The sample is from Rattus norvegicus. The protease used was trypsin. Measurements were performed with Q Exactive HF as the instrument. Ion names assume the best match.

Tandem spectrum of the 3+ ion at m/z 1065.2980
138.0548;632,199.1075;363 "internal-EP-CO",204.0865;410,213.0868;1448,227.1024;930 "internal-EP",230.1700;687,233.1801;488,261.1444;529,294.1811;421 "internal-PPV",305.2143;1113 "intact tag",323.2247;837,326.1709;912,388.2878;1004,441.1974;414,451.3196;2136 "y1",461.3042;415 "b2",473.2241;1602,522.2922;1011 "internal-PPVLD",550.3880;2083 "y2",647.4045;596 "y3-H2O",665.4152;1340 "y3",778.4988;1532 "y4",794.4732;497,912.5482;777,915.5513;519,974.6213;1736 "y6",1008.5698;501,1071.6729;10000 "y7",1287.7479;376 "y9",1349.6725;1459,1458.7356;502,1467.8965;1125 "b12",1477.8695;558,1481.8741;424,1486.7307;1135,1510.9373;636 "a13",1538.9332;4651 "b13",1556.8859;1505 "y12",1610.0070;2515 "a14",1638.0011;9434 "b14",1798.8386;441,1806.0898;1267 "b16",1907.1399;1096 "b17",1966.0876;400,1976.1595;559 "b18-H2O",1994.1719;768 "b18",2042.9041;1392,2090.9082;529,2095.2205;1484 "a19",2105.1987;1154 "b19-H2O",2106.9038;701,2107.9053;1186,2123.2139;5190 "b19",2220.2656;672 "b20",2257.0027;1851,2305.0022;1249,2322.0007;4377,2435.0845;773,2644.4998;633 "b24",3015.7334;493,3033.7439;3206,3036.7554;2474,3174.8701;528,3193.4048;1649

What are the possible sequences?
[TMTpro]-GVAGALRPLLQSAVPATSEPPVLDVK[TMTpro] - 99%